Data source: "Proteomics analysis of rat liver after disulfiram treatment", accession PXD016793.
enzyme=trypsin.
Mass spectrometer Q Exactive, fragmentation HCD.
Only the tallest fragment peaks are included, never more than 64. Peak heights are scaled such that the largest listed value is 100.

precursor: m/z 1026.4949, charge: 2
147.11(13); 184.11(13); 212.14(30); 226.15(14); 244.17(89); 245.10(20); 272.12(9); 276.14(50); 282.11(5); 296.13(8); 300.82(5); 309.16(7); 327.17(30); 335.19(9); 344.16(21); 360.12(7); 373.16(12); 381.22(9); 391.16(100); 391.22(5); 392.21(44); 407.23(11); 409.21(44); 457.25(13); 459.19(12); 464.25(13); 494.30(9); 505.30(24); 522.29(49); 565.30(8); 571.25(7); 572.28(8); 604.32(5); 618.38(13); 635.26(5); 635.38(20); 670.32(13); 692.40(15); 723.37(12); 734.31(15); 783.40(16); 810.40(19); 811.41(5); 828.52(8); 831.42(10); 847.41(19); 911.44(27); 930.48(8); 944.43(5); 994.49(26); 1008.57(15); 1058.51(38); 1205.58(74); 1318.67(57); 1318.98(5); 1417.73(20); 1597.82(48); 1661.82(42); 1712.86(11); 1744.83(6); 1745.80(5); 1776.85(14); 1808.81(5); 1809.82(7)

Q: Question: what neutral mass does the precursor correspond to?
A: Using (m/z − 1.00728) × 2, the mass is 2050.975 Da.

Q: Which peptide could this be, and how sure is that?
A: M(ox)KDPM(ox)VIFFTSGTTGYPK - 0.99

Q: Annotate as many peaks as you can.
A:
147.11 → y1
212.14 → b2-CH4SO
226.15 → y2-H2O
244.17 → y2
245.10 → internal PM(ox)
276.14 → b2
327.17 → b3-CH4SO
344.16 → internal PM(ox)V
360.12 → internal DPM(ox)
373.16 → b3-H2O
391.16 → b3
407.23 → y3
457.25 → internal PM(ox)VI
459.19 → internal DPM(ox)V
464.25 → y4
565.30 → y5
571.25 → b5-CH4SO
670.32 → b6-CH4SO
723.37 → y7
734.31 → b6
810.40 → y8
831.42 → y15²⁺
847.41 → b7
911.44 → y9
944.43 → b17-H2O²⁺
994.49 → b8
1058.51 → y10
1205.58 → y11
1318.67 → y12
1417.73 → y13
1597.82 → y15-CH4SO
1661.82 → y15
1712.86 → y16-CH4SO
1744.83 → b16-CH4SO
1776.85 → y16
1808.81 → b16
1809.82 → b16+i

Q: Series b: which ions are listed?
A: b2, b3, b6, b7, b8 and b16.

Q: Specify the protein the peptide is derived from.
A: medium-chain acyl-CoA ligase (Acsm1, A0A0G2K125), residues 297 to 314 (other genes whose proteins hold it: 1).